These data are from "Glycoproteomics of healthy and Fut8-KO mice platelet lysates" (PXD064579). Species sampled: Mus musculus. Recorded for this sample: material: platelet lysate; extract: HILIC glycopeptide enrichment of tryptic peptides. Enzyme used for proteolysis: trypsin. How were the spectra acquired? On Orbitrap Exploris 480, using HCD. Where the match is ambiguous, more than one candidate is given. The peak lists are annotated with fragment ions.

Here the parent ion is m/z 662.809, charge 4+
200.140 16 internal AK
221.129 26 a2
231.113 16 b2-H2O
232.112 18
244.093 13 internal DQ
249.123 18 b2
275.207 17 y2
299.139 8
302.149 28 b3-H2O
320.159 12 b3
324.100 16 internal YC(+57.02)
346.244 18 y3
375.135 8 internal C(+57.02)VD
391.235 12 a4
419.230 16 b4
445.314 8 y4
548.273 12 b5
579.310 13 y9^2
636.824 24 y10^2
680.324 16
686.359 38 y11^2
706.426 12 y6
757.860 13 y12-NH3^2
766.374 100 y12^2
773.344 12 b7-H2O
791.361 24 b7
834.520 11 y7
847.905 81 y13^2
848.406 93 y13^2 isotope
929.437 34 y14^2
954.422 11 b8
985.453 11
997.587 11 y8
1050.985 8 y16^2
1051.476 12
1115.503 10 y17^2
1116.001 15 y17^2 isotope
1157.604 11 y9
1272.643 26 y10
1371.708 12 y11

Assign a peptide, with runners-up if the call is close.
FTAVEDQYYC(+57.02)VDC(+57.02)YKNFVAKK
P(correct): 99%

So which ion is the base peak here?
m/z 766.374 corresponds to y12^2, i.e. the last 12 residues (CVDCYKNFVAKK), charge 2+.